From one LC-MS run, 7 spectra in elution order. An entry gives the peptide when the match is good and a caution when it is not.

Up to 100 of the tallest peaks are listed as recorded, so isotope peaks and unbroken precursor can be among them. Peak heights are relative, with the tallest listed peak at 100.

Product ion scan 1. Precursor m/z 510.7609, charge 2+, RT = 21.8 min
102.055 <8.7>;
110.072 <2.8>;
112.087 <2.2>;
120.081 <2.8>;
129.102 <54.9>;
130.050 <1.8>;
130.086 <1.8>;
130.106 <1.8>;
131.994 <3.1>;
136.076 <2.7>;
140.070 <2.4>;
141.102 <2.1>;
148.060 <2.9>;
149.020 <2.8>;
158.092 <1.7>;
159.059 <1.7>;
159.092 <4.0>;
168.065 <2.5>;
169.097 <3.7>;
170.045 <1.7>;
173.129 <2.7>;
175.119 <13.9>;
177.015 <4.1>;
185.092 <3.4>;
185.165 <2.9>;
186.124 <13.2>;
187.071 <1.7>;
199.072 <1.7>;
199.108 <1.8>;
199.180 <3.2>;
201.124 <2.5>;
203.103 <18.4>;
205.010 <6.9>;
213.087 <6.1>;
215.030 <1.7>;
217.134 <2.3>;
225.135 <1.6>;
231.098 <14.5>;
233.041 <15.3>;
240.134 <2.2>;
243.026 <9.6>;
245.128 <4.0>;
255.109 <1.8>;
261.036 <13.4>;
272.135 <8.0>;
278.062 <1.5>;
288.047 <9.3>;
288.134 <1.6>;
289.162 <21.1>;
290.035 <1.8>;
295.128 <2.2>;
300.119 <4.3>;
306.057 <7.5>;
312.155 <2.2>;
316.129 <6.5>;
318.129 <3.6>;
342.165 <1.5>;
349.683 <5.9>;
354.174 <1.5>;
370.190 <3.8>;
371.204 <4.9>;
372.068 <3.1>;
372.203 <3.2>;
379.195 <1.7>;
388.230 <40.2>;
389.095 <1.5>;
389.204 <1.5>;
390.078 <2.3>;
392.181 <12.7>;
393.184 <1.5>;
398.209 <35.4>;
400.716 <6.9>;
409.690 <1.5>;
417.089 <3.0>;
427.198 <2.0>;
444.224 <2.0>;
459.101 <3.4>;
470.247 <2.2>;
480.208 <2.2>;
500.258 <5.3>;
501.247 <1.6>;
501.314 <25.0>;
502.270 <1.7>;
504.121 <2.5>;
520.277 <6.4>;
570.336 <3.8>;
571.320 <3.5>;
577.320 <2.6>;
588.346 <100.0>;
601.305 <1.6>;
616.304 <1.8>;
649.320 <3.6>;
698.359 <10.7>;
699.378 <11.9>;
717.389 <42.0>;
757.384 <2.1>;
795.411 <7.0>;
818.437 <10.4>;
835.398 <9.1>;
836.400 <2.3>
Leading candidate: GKWEKPFE (medium)
Observed mass: 1019.507 Da
Peaks accounted for: 102.055 [immonium E], 120.081 [immonium F], 130.050 [y1-H2O], 148.060 [y1], 159.092 [immonium W], 169.097 [b2-NH3], 186.124 [b2], 295.128 [y2], 392.181 [y3], 393.184 [y3 M+1], 409.690 [y6-NH3 2+], 501.247 [b4], 502.270 [y4-H2O], 520.277 [y4], 649.320 [y5], 835.398 [y6], 836.400 [y6 M+1]

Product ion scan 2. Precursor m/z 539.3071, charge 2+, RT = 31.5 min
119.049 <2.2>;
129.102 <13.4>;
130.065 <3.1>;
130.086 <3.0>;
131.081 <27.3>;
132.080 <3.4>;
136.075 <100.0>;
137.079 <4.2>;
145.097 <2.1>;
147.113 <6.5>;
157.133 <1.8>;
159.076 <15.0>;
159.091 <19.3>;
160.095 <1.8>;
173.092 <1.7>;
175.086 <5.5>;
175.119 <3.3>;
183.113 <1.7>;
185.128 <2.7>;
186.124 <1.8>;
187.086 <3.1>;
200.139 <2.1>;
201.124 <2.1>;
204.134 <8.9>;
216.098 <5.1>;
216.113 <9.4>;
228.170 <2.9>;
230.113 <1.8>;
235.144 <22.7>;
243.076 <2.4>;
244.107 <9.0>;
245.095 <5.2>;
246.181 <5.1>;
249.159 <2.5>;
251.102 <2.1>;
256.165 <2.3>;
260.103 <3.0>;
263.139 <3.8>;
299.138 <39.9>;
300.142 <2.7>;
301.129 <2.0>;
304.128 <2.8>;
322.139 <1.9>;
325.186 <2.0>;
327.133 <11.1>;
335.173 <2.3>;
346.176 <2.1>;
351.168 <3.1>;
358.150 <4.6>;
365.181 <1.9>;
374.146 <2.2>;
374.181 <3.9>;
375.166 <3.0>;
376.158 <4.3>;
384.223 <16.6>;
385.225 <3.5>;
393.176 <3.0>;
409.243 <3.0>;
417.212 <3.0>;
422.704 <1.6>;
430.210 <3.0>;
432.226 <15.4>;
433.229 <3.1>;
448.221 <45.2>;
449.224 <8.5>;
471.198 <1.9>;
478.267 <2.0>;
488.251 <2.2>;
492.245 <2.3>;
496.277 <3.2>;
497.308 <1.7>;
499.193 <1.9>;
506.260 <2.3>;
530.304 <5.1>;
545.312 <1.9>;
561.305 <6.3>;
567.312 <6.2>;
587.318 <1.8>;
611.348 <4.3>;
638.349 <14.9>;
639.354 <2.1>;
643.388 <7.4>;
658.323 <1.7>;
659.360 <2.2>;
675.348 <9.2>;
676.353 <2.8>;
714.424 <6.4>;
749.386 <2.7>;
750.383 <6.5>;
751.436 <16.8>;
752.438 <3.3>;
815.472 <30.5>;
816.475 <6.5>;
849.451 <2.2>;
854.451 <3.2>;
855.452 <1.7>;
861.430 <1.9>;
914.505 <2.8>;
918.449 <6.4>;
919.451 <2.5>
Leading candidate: YVTALQNLR (fairly high)
Precursor mass error: +1.7 ppm; Backbone bonds with an ion: 5 of 8; Observed mass: 1076.600 Da; Specificity: one end was not made by the enzyme
Peaks accounted for: 136.075 [immonium Y], 137.079 [immonium Y M+1], 175.119 [y1], 235.144 [a2], 263.139 [b2], 346.176 [b3-H2O], 417.212 [b4-H2O], 530.304 [y4], 643.388 [y5], 714.424 [y6], 815.472 [y7], 816.475 [y7 M+1]

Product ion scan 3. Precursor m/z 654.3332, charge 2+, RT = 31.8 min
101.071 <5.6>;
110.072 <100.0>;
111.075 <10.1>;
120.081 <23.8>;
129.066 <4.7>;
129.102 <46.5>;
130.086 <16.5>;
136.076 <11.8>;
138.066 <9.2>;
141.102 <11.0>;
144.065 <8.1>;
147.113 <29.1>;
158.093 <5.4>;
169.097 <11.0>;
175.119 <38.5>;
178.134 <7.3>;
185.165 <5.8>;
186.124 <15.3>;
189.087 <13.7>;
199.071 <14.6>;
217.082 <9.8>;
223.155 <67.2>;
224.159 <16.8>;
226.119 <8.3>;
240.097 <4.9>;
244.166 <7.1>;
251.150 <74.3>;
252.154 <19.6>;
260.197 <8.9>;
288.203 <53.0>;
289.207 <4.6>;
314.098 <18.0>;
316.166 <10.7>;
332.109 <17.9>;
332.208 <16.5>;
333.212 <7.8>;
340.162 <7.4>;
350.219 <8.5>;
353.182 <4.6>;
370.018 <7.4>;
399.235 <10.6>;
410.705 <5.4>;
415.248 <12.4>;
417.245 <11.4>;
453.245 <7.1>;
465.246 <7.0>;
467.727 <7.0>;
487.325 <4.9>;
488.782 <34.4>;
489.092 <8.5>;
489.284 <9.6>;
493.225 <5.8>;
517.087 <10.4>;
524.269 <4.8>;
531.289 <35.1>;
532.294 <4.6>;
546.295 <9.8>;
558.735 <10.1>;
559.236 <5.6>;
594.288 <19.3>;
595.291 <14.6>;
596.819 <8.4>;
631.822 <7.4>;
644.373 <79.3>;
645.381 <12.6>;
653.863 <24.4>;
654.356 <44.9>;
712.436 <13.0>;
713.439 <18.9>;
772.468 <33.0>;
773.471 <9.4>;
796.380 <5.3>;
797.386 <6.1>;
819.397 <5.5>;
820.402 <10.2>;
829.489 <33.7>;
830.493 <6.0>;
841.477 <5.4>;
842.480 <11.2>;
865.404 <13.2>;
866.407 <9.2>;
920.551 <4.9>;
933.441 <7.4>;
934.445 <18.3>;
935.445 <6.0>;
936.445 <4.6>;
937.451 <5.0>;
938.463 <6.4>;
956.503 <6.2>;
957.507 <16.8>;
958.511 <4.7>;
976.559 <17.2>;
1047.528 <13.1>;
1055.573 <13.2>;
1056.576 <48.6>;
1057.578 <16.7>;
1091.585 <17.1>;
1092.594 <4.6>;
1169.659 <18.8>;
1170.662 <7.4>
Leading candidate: DTDFK(+57.02)LNELR (medium)
Observed mass: 1306.652 Da
Peaks accounted for: 120.081 [immonium F], 158.093 [y1-NH3], 175.119 [y1], 189.087 [a2], 199.071 [b2-H2O], 217.082 [b2], 288.203 [y2], 289.207 [y2 M+1], 314.098 [b3-H2O], 332.109 [b3], 399.235 [y3-H2O], 415.248 [y6 2+], 417.245 [y3], 488.782 [y7 2+], 489.284 [y7 2+ M+1], 531.289 [y4], 532.294 [y4 M+1], 546.295 [y8 2+], 596.819 [y9 2+], 644.373 [y5], 645.381 [y5 M+1], 829.489 [y6], 830.493 [y6 M+1], 976.559 [y7], 1091.585 [y8], 1092.594 [y8 M+1]

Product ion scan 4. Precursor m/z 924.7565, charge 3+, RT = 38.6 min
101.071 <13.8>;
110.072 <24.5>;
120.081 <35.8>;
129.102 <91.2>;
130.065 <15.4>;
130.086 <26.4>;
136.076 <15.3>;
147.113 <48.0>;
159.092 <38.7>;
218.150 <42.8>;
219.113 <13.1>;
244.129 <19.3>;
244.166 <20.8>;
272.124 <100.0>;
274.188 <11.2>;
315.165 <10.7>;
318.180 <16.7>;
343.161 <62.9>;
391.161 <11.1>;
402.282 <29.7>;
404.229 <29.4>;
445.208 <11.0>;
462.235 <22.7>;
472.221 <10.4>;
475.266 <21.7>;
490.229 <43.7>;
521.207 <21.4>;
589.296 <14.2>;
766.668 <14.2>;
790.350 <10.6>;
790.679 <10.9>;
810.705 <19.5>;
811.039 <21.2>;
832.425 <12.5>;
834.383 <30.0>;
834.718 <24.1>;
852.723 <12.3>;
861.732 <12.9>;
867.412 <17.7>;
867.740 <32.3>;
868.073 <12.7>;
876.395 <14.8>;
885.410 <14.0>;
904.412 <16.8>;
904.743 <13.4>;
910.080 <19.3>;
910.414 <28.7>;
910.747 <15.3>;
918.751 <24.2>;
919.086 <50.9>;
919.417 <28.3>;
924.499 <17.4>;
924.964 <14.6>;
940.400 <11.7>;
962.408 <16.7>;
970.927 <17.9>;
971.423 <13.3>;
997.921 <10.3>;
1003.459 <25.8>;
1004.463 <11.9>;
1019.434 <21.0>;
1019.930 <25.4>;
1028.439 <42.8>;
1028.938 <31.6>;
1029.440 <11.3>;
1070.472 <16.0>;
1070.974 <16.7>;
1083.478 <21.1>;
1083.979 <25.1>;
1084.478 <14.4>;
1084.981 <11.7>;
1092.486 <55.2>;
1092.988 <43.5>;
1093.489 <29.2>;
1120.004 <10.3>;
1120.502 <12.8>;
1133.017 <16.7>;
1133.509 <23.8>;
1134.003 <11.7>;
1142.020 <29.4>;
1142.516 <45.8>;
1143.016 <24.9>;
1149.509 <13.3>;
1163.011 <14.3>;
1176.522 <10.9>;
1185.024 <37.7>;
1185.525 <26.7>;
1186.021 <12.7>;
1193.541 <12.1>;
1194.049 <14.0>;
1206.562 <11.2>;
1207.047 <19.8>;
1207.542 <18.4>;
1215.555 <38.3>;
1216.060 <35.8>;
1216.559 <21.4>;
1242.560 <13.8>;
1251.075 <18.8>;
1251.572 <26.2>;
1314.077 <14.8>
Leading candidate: GDVAFVKDQTVIQNTDGNNNEAWAK + a calcium ion in place of two protons (+37.947 Da) (site open) (fairly high)
Observed mass: 2771.248 Da
Peaks accounted for: 101.071 [immonium Q], 120.081 [immonium F], 129.102 [y1-H2O], 130.086 [y1-NH3], 147.113 [y1], 159.092 [immonium W], 218.150 [y2], 219.113 [int. AF], 244.129 [a3], 272.124 [b3], 315.165 [a4], 318.180 [int. VAF], 343.161 [b4], 404.229 [y3], 462.235 [a5], 472.221 [b5-H2O], 475.266 [y4], 490.229 [b5], 589.296 [b6], 832.425 [b8], 834.383 [y22 3+], 834.718 [y22 3+ M+1], 867.412 [y23 3+], 867.740 [y23 3+ M+1], 868.073 [y23 3+ M+2], 876.395 [b16-H2O 2+], 885.410 [b16 2+], 918.751 [prec-H2O 3+], 919.086 [prec-NH3 3+], 919.417 [prec-NH3 3+ M+1], 1003.459 [y9], 1004.463 [y9 M+1], 1028.439 [y18 2+], 1028.938 [y18 2+ M+1], 1029.440 [y18 2+ M+2], 1083.478 [y19-H2O 2+], 1083.979 [y19-H2O 2+ M+1], 1084.478 [y19-H2O 2+ M+2], 1084.981 [y19-H2O 2+ M+3], 1092.486 [y19 2+], 1092.988 [y19 2+ M+1], 1093.489 [y19 2+ M+2], 1133.017 [y20-H2O 2+], 1133.509 [y20-H2O 2+ M+1], 1134.003 [y20-H2O 2+ M+2], 1142.020 [y20 2+], 1142.516 [y20 2+ M+1], 1143.016 [y20 2+ M+2], 1149.509 [b21 2+], 1185.024 [b22 2+], 1185.525 [b22 2+ M+1], 1186.021 [b22 2+ M+2], 1207.047 [y21-NH3 2+], 1207.542 [y21-NH3 2+ M+1], 1215.555 [y21 2+], 1216.060 [y21 2+ M+1], 1216.559 [y21 2+ M+2], 1242.560 [y22-NH3 2+], 1251.075 [y22 2+], 1251.572 [y22 2+ M+1]

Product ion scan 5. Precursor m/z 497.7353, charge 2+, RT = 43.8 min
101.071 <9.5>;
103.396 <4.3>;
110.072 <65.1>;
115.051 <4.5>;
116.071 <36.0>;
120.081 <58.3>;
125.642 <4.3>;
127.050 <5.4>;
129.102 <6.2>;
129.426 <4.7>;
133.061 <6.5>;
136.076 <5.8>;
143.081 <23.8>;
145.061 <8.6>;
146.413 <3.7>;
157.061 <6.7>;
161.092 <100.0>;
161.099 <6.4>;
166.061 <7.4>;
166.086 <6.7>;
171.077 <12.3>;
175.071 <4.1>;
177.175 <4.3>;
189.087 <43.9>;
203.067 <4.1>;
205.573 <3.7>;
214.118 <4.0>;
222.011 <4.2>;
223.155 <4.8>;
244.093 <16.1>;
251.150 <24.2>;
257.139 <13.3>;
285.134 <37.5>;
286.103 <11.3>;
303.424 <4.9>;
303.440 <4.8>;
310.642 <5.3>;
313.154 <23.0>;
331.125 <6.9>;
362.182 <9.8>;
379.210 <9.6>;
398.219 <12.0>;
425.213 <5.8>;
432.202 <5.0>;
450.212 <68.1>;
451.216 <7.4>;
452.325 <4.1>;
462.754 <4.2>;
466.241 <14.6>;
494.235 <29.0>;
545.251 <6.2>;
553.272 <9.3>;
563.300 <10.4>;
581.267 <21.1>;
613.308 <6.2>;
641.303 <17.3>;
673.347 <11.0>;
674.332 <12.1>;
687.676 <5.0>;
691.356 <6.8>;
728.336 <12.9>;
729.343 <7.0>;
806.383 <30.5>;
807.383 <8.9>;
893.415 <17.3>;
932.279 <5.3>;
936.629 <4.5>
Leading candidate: TSDQIHFF (high)
Precursor mass error: +0.5 ppm; Backbone bonds with an ion: 7 of 7; Observed mass: 993.456 Da; Specificity: one end was not made by the enzyme
Peaks accounted for: 101.071 [immonium Q], 110.072 [immonium H], 120.081 [immonium F], 161.092 [a2], 166.086 [y1], 171.077 [b2-H2O], 175.071 [int. SD-CO], 189.087 [b2], 203.067 [int. SD], 223.155 [int. IH-CO], 244.093 [int. DQ], 251.150 [int. IH], 257.139 [int. HF-CO], 285.134 [int. HF], 286.103 [b3-H2O], 313.154 [y2], 331.125 [int. SDQ], 379.210 [int. QIH], 398.219 [int. IHF], 432.202 [y3-H2O], 450.212 [y3], 451.216 [y3 M+1], 494.235 [int. DQIH], 545.251 [b5], 563.300 [y4], 674.332 [y5-NH3], 691.356 [y5], 806.383 [y6], 807.383 [y6 M+1], 893.415 [y7]

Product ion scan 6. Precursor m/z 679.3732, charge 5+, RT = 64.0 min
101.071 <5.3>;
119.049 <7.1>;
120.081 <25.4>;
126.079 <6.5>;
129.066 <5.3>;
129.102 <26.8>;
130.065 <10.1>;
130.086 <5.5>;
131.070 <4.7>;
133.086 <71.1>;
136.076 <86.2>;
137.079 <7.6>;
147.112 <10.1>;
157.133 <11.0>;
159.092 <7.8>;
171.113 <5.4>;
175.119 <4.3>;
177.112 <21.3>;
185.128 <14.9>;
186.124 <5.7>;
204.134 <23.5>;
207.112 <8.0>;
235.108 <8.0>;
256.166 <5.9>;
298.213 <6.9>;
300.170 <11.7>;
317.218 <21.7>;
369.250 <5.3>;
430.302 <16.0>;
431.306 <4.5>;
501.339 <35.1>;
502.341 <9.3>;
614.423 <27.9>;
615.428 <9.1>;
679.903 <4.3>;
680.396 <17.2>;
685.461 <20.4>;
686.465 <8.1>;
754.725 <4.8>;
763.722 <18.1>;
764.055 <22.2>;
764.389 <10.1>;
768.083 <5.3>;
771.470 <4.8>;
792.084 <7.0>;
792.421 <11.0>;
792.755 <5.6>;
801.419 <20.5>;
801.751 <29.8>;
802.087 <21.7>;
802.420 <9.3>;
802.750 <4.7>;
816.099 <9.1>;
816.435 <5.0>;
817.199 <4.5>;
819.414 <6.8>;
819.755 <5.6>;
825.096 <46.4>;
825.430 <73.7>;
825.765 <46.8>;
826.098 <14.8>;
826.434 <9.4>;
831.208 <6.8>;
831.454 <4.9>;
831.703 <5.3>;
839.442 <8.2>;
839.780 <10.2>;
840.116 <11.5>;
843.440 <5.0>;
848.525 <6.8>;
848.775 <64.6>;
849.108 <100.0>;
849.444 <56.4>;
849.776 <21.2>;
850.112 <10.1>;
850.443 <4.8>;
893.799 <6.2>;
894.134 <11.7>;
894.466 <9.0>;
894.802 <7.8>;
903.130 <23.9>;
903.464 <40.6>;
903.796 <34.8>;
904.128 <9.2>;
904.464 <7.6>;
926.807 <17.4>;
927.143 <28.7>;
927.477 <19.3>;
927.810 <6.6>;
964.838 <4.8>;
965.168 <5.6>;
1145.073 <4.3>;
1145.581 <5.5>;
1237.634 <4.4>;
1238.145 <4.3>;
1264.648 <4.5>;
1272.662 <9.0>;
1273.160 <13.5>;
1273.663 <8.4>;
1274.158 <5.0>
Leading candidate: AGDFLENHYRELRRPYTVAIAAYALALLGK isolated at M+1 (high)
Backbone bonds with an ion: 12 of 29; Observed mass: 3391.830 Da (M+1 peak)
Peaks accounted for: 101.071 [a2], 120.081 [immonium F], 129.066 [b2], 129.102 [y1-H2O], 130.086 [y1-NH3], 136.076 [immonium Y], 137.079 [immonium Y M+1], 147.112 [y1], 157.133 [int. AI-CO], 171.113 [int. VA], 185.128 [int. AI], 186.124 [y2-H2O], 204.134 [y2], 207.112 [int. AY-CO], 235.108 [int. AY], 256.166 [int. AIA], 298.213 [int. LAL], 317.218 [y3], 369.250 [int. ALAL], 430.302 [y4], 431.306 [y4 M+1], 501.339 [y5], 502.341 [y5 M+1], 614.423 [y6], 615.428 [y6 M+1], 685.461 [y7], 686.465 [y7 M+1], 763.722 [b19 3+], 764.055 [b19 3+ M+1], 764.389 [b19 3+ M+2], 801.419 [b20 3+], 801.751 [b20 3+ M+1], 802.087 [b20 3+ M+2], 802.420 [b20 3+ M+3], 825.096 [b21 3+], 825.430 [b21 3+ M+1], 825.765 [b21 3+ M+2], 826.098 [b21 3+ M+3], 848.525 [y8], 848.775 [b22 3+], 849.108 [b22 3+ M+1], 849.444 [b22 3+ M+2], 849.776 [b22 3+ M+3], 903.130 [b23 3+], 903.464 [b23 3+ M+1], 903.796 [b23 3+ M+2], 904.128 [b23 3+ M+3], 926.807 [b24 3+], 927.143 [b24 3+ M+1], 927.477 [b24 3+ M+2], 927.810 [b24 3+ M+3], 1145.073 [b19 2+], 1145.581 [b19 2+ M+1], 1272.662 [b22 2+], 1273.160 [b22 2+ M+1], 1273.663 [b22 2+ M+2], 1274.158 [b22 2+ M+3]

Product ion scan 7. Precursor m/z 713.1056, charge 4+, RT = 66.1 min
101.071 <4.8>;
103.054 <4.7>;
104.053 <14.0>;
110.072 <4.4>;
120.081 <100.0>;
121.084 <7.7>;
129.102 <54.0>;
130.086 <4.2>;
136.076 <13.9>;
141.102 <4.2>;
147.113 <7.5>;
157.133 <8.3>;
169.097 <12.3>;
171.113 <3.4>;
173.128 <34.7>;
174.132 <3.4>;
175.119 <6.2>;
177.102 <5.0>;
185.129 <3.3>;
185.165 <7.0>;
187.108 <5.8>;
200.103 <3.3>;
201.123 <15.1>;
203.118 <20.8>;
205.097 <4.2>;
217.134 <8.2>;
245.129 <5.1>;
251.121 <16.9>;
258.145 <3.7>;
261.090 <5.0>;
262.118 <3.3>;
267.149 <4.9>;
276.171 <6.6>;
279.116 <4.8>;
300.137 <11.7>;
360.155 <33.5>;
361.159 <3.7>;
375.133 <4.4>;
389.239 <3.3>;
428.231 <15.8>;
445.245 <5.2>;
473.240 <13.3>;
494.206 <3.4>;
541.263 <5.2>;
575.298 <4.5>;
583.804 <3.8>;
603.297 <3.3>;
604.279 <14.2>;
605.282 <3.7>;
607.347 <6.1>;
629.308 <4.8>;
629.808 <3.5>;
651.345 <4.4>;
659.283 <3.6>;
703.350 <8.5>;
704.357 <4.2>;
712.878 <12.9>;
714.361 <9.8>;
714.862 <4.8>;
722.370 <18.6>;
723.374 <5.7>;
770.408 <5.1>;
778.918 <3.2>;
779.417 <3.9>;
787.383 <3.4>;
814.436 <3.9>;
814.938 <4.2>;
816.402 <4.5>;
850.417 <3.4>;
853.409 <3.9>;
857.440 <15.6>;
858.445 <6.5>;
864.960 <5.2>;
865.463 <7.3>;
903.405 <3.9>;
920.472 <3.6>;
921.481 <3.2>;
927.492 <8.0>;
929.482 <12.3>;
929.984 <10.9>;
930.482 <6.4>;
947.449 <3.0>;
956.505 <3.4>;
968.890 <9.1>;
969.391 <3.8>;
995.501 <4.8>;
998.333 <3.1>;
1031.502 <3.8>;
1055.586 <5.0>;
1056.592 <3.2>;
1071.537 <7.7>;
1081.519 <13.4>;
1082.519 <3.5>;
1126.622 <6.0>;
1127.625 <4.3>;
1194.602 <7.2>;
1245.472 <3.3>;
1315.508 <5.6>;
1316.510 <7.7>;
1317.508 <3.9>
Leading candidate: KAIN(+0.98)GQHSLFC(+57.02)LGFGFDVSYAFLEK (medium)
Observed mass: 2848.393 Da
Peaks accounted for: 101.071 [immonium Q], 110.072 [immonium H], 120.081 [immonium F], 121.084 [immonium F M+1], 129.102 [y1-H2O], 130.086 [y1-NH3], 136.076 [immonium Y], 147.113 [y1], 258.145 [y2-H2O], 262.118 [int. GFG], 389.239 [y3], 607.347 [y5], 629.308 [b11 2+], 629.808 [b11 2+ M+1], 770.408 [y6], 816.402 [b15 2+], 857.440 [y7], 858.445 [y7 M+1], 947.449 [b17 2+], 956.505 [y8], 1031.502 [b19-H2O 2+], 1071.537 [y9]

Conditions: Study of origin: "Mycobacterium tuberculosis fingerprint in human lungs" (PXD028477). The study's record names Homo sapiens and Mycobacterium tuberculosis H37Rv. Recorded for this sample: material: exhaled breath condensate; extract: total protein, trypsin digest. The peptides result from digestion with trypsin. The data come from Q Exactive HF-X.